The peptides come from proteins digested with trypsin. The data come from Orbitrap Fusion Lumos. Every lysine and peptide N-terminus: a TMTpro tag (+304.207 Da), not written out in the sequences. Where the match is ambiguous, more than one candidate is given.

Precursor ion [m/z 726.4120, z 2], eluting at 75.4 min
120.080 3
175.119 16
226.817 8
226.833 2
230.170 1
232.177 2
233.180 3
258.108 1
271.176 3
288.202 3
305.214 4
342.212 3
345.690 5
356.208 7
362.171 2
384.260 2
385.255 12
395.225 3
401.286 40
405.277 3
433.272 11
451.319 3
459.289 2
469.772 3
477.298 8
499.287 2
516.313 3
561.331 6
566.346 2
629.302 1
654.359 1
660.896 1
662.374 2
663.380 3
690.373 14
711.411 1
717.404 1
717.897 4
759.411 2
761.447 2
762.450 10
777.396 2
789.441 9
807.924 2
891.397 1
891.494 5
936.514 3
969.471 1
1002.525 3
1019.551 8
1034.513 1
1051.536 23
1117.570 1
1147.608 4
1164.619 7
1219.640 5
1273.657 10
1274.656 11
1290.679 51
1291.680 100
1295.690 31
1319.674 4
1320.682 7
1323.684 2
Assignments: 175.12 y1 | 288.20 y2 | 401.29 y3 | 516.31 y4 | 663.38 y5 | 762.45 y6 | 891.49 y7 | 1019.55 y8 | 433.27 b1 | 561.33 b2 | 690.37 b3 | 789.44 b4 | 936.51 b5 | 1051.54 b6 | 1164.62 b7 | 271.18 y2-NH3 | 384.26 y3-NH3 | 499.29 y4-NH3 | 1002.53 y8-NH3 | 1034.51 b6-NH3 | 405.28 a1 | 662.37 a3 | 761.45 a4 | 717.40 prec-H2O²⁺ | 717.90 prec-NH3²⁺ | 362.17 int(VFD) | 120.08 immonium F | 305.21 cleaved tag
Proposed peptide: QQEVFDLIR (99%)
Mods: only the fixed ones; Formula: C59[13C]7H107N15[15N]2O19; Calculated mass: 1450.8105 Da; Precursor error: -0.7 ppm; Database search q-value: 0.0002